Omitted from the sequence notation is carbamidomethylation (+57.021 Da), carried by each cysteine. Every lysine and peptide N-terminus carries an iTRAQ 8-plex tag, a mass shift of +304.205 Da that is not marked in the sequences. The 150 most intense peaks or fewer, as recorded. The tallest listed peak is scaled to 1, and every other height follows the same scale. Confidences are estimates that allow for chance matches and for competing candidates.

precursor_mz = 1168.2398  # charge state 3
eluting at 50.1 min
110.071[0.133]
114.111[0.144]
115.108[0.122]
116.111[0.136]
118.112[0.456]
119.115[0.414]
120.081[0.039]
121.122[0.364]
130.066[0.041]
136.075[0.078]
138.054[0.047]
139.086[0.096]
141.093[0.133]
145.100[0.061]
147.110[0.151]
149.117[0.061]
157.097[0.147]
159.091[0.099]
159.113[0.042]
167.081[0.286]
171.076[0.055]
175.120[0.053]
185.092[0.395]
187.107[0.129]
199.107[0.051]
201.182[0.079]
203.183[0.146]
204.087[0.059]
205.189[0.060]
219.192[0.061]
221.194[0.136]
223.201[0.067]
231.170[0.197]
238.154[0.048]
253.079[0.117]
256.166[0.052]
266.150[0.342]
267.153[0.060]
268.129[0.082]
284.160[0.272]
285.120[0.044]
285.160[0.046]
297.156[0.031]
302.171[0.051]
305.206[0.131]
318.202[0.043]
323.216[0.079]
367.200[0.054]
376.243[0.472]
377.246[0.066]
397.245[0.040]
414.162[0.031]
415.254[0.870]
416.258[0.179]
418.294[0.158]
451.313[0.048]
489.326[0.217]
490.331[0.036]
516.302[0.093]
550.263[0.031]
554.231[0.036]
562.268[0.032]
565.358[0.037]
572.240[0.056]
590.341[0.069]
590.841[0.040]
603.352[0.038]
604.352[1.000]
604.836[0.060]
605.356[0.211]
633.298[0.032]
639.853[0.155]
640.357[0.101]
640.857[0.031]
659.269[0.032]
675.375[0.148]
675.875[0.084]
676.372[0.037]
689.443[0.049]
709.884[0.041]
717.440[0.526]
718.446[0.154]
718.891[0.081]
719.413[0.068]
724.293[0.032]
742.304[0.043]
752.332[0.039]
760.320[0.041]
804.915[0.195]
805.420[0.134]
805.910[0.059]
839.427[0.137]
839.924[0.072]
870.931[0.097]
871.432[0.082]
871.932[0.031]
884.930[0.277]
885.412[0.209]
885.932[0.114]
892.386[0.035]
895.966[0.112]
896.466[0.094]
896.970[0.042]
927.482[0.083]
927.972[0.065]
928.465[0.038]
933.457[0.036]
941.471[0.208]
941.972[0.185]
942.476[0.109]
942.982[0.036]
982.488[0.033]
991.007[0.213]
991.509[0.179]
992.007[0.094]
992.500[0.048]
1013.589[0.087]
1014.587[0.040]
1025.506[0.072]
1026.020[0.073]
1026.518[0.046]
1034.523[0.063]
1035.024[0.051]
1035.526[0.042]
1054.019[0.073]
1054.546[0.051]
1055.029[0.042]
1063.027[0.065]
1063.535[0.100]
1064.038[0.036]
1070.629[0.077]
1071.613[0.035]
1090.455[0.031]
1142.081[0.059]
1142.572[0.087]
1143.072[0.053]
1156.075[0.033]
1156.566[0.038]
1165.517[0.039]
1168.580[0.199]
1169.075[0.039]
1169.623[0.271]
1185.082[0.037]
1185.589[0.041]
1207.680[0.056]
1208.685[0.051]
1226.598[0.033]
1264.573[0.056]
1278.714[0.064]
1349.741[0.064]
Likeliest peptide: AIDIPAQGHAASGDCIVSGWGTTSEGGSTPSVL
Confidence: firm
PTMs: only the fixed ones | Molecular formula: C142[13C]7H236N41[15N]O53S | Calculated monoisotopic mass: 3501.6989 Da | Explained intensity: 67% | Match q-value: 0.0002 | Precursor neutral mass: 3501.698 Da
Fragment ions: 604.352 b3, 415.254 y4, 717.440 b4, 376.243 b1, 118.112 reporter ion, 119.115 reporter ion, 185.092 internal PS, 121.122 reporter ion, 266.150 internal PSV-H2O, 167.081 internal PS-H2O, 884.930 b15²⁺, 284.160 internal PSV, 489.326 b2, 991.007 b17²⁺, 605.356 b3 M+1, 941.471 b16²⁺, 231.170 y2, 804.915 b14²⁺, 941.972 b16²⁺ M+1, 416.258 y4 M+1, 991.509 b17²⁺ M+1, 639.853 b10²⁺, 718.446 b4 M+1, 675.375 b11²⁺, 157.097 internal PS-CO, 114.111 reporter ion, 116.111 reporter ion, 805.420 b14²⁺ M+1, 110.071 imm. H, 187.107 internal VS, 115.108 reporter ion, 942.476 b16²⁺ M+2, 640.357 b10²⁺ M+1, 1063.535 b19²⁺ M+1, 159.091 imm. W, 992.007 b17²⁺ M+2, 516.302 y5, 1013.589 b7, 675.875 b11²⁺ M+1, 718.891 b12²⁺, 1026.020 b18-NH3²⁺, 1054.019 b19-H2O²⁺, 1025.506 b18-H2O²⁺, 377.246 b1 M+1, 1063.027 b19²⁺, 1278.714 b10, 1349.741 b11, 1034.523 b18²⁺, 267.153 internal PSV-H2O M+1, 1207.680 b9, 1035.024 b18²⁺ M+1, 1208.685 b9 M+1, 199.107 internal TP, 689.443 a4, 992.500 b17²⁺ M+3, 1026.518 b18-NH3²⁺ M+1, 318.202 y3, 1035.526 b18²⁺ M+2, 159.113 internal VS-CO, 709.884 b12-H2O²⁺, 1014.587 b7 M+1, 397.245 y4-H2O, 676.372 b11²⁺ M+2, 942.982 b16²⁺ M+3, 1064.038 b19²⁺ M+2, 490.331 b2 M+1, 933.457 y10, 982.488 b17-NH3²⁺, 1156.075 b20²⁺, 1226.598 b22-NH3²⁺, 562.268 internal PAQGHA, 297.156 internal PAQ, 640.857 b10²⁺ M+2

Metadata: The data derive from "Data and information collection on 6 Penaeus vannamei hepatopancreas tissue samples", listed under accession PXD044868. Organism: Penaeus vannamei. Experimental condition: material: hepatopancreas; treatment: white spot syndrome virus infection; time: 12 h post infection. Protease: trypsin. Acquisition was done on Q Exactive HF.